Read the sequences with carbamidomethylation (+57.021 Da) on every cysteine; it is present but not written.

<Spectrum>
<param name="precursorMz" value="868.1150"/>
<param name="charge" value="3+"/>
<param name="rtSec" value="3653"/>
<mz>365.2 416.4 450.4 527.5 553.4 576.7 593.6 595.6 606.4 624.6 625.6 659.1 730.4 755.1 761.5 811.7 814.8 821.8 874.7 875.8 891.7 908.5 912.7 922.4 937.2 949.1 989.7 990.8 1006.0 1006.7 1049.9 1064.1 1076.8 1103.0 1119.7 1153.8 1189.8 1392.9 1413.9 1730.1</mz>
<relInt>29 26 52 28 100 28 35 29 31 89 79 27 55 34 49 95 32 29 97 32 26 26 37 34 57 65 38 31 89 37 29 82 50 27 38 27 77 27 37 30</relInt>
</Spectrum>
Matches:
  AVGHLDDLPGTLSDLSDLHAHKLR with a sodium ion in place of a proton (+21.982 Da) (unlocalised): 0.90
Measured neutral mass: 2601.323 Da
Fragment matches: 365.2 -> b4; 416.4 -> y3; 553.4 -> y4; 595.6 -> b12²⁺ or y10²⁺; 624.6 -> y5; 755.1 -> b15-H2O²⁺ or y13-H2O²⁺; 761.5 -> y6; 811.7 -> y22³⁺; 814.8 -> y14²⁺; 874.7 -> y7; 875.8 -> y7+i; 891.7 -> y16²⁺; 912.7 -> b18-H2O²⁺; 989.7 -> y8; 1006.0 -> y18²⁺; 1076.8 -> y9; 1119.7 -> y20²⁺; 1189.8 -> b12 or y10; 1413.9 -> y12 or b14

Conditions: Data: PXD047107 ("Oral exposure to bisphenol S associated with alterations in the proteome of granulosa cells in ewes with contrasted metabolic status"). In terms of species, the sample is from Ovis aries. Granulosa cells lysed in SDS buffer; 50 µg protein run on SDS-PAGE, cut into 4 strips, in-gel reduced, alkylated, trypsin digested, C18 cleaned; nanoLC (C18, 90 min gradient) on LTQ Orbitrap Velos Pro, positive DDA top-20 CID. Recorded for this sample: strain: Ile-de-France; material: granulosa cells from preovulatory follicles; fraction: gel band 4. The protease here was trypsin. Instrument: LTQ Orbitrap Velos. Fragment m/z values are accurate only to about 0.5.